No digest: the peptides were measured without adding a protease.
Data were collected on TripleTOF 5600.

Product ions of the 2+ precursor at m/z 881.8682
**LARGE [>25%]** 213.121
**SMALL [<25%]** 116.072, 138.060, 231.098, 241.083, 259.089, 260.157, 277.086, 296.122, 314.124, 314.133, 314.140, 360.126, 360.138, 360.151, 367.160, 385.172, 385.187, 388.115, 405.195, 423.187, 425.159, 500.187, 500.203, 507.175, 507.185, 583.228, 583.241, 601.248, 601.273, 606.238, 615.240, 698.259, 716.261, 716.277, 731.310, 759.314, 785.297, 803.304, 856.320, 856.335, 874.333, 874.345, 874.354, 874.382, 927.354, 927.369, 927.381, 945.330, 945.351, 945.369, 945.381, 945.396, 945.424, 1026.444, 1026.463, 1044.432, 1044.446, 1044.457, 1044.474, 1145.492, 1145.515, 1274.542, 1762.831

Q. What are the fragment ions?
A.
  213.12 y2
  385.17 b4
  500.20 b5
  1044.45 b11
  945.38 b10
  856.34 b9-H2O
  116.07 y1
  296.12 b3-H2O
  367.16 b4-H2O
  927.37 b10-H2O
  716.28 b7
  874.35 b9
  507.18 int TEEM[Oxidation]
  785.30 b8-H2O
  231.10 int TE
  277.09 int EM[Oxidation]
  1026.44 b11-H2O
  360.14 int TEE
  698.26 b7-H2O
  601.25 int PTADDT
  803.30 b8
  1145.49 b12
  314.13 b3
  1274.54 b13

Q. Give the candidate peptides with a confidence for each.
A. DPTADDTSAAVTEEM[Oxidation]PP
Assignment confidence: very likely

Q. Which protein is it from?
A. Putative heat shock protein HSP 90-alpha A4 (HSP90AA4P, Q58FG1), residues 390 to 406 (not unique: other genes encoding it, 1).